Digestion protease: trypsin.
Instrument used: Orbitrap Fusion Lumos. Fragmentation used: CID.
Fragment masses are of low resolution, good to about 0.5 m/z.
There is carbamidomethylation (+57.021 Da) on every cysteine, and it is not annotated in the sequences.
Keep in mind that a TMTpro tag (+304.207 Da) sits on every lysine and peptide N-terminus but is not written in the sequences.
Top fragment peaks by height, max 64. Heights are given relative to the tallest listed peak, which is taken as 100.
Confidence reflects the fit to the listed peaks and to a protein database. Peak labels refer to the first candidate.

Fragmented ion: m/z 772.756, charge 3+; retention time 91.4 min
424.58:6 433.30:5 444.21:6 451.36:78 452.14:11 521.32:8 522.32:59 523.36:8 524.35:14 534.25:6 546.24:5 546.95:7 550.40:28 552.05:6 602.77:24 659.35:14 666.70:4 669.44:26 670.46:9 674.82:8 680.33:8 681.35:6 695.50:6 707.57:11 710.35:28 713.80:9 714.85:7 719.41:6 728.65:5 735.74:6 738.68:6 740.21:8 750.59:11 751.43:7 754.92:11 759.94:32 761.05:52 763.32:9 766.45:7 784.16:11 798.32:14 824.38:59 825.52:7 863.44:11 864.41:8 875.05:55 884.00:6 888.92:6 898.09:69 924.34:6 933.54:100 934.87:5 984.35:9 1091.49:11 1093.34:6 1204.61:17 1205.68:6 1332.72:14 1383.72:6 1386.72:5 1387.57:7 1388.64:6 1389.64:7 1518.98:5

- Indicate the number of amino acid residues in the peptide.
  15 residues.

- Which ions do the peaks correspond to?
  - 451.36: y1+
- 522.32: y2+
- 523.36: y2+ isotope
- 602.77: b8++
- 659.35: b3+
- 669.44: y3+
- 670.46: y3+ isotope
- 695.50: b10++
- 759.94: b11++
- 763.32: y11-NH3++ or y11-H2O++
- 798.32: y4+
- 824.38: b12++
- 888.92: b13-H2O++
- 898.09: b13++
- 933.54: b14++
- 984.35: y6+
- 1091.49: b7+
- 1204.61: b8+
- 1205.68: b8+ isotope
- 1332.72: b9+
- 1389.64: b10+

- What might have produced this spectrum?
  QLLDTTDIQGEEFAK
Probability correct: 99%

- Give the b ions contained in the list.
  b3, b7, b8, b9, b10, b11, b12, b13 and b14.

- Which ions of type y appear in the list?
  y1, y2, y3, y4 and y6.

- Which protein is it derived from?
  Receptor-interacting serine/threonine-protein kinase 2 (RIPK2, O43353), residues 489 to 503.